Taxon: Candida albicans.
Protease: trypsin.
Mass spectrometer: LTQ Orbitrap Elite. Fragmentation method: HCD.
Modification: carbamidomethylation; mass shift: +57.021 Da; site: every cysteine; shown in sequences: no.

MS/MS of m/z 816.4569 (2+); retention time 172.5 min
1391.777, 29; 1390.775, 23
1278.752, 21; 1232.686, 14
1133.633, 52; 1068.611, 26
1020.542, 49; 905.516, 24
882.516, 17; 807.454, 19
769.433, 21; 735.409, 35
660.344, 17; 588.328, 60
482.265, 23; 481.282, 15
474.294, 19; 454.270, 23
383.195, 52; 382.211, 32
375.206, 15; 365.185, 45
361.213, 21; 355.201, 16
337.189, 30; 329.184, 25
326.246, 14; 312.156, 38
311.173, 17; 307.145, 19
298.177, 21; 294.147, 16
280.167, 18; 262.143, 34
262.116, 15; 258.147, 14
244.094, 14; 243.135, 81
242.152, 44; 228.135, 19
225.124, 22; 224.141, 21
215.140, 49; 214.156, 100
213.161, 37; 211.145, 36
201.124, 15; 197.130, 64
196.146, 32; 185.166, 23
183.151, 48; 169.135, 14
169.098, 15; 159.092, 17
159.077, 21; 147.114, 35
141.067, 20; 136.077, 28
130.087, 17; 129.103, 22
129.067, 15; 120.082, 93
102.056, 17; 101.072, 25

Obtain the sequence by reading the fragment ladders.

Precursor m/z 816.4569 at 2+ works out to 1630.899 Da neutral mass.

The y series goes from the C-terminus, and its starting value is water plus a proton (19.018):
y1 147.114: +128.096 = K
y2 262.143: +115.029 = D
y3 361.213: +99.070 = V
y4 474.294: +113.081 = L/I
y5 588.328: +114.034 = N
y6 735.409: +147.081 = F
y8 905.516: +170.107 = a gap that may be A + V, or G + L/I (this step gives no order)
y9 1020.542: +115.026 = D
y10 1133.633: +113.091 = L/I
y11 1232.686: +99.053 = V
y13 1390.775: +158.089 = a gap that may be A + S, or G + T (this step gives no order)
The last y ion falls 241.13 short of MH+, which corresponds to a gap that may be L/I + Q (this step gives no order)

The b ions, taken from the N-terminus, build up from a proton (1.007):
b2 242.152: +241.145 = a gap that may be L/I + Q (this step gives no order)
b3 329.184: +87.032 = S

Between the cleavages of b 329.184 and y 1232.686, by the precursor mass: 71.04 = A

The steps fix [241.145]SAVLD[170.107]FNLVDK, where a mass stands for residues that they leave open. I and L are not distinguished.

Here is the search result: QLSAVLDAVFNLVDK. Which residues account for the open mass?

Gap 241.145 -> QL (241.143)
Gap 170.107 -> AV (170.106)
The whole peptide comes to 1630.893 Da, against 1630.899 measured.

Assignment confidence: 0.99
Labelled peaks: 101.072 (a(1)+), 120.082 (imm F), 129.103 (y(1)-H2O+), 130.087 (y(1)-NH3+), 141.067 (internal-SA-H2O), 147.114 (y(1)+), 159.077 (internal-SA), 185.166 (internal-VL-CO), 201.124 (internal-LS), 213.161 (internal-VL), 214.156 (a(2)+), 224.141 (b(2)-H2O+), 225.124 (b(2)-NH3+), 228.135 (internal-NL), 242.152 (b(2)+), 258.147 (internal-SAV), 262.143 (y(2)+), 311.173 (b(3)-H2O+), 312.156 (b(3)-NH3+), 329.184 (b(3)+), 361.213 (y(3)+), 375.206 (internal-FNL), 382.211 (b(4)-H2O+), 383.195 (b(4)-NH3+), 474.294 (y(4)+), 481.282 (b(5)-H2O+), 482.265 (b(5)-NH3+), 588.328 (y(5)+), 735.409 (y(6)+), 807.454 (prec-H2O++), 905.516 (y(8)+), 1020.542 (y(9)+), 1133.633 (y(10)+), 1232.686 (y(11)+), 1390.775 (y(13)+), 1391.777 (y(13)+ M+1)